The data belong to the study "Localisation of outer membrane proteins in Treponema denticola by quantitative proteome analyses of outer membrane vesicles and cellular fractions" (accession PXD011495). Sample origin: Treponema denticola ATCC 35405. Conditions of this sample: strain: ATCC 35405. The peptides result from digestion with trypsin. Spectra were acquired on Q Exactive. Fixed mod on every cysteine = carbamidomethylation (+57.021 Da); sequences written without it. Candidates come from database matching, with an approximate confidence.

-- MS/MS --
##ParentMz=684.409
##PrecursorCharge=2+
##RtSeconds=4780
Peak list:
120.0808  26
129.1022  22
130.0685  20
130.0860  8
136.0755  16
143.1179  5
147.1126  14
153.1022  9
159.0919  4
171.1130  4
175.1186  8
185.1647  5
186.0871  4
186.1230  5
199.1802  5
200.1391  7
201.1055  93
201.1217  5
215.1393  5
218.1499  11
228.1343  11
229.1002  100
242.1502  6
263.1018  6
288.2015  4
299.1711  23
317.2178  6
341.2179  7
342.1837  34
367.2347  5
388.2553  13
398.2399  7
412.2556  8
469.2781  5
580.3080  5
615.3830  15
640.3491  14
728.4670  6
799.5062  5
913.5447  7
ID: [+26.0157]-AMLLNAIGGIAVAK
Probability: 90%
Lower-ranked matches: none found
Intensity explained: 76%; Stretches of unproven order: A1-M2, G8-I10
Peak identities:
129.1022  y1-H2O+
130.0860  y1-NH3+
143.1179  int(IG-CO)
147.1126  y1+
171.1130  int(IG)
186.0871  int(NA)
200.1391  y2-H2O+
201.1055  a2+
201.1217  y2-NH3+
218.1499  y2+
228.1343  int(LN)
229.1002  b2+
242.1502  int(AIG)
299.1711  int(LNA)
317.2178  y3+
341.2179  int(LLN)
342.1837  b3+
388.2553  y4+
412.2556  int(LLNA)
615.3830  y7+
640.3491  b6+
728.4670  y8+
799.5062  y9+
913.5447  y10+